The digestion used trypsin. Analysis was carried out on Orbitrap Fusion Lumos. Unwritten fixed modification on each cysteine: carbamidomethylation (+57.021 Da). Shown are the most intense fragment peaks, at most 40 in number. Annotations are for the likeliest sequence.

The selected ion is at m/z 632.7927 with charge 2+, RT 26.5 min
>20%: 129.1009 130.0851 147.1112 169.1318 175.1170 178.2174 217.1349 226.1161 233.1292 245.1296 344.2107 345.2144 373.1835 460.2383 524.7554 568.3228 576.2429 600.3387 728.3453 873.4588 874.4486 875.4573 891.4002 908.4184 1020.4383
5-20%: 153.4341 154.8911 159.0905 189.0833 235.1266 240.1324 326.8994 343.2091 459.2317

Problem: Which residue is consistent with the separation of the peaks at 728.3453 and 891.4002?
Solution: The gap amounts to 163.0549; the matching residue is tyrosine (Y) at residue mass 163.0633.

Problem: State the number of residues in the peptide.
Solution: Peptide length = 10 residues.

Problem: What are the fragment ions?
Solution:
m/z 129.1009: y1-18
m/z 1020.4383: y8
m/z 217.1349: a2
m/z 147.1112: y1
m/z 891.4002: y7
m/z 576.2429: y9(2+)
m/z 728.3453: y6
m/z 245.1296: b2
m/z 130.0851: y1-17
m/z 568.3228: y5

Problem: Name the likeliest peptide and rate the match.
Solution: LMEYCQHGVK, probability 0.99

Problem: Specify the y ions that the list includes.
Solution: y1, y5, y6, y7, y8 and y9.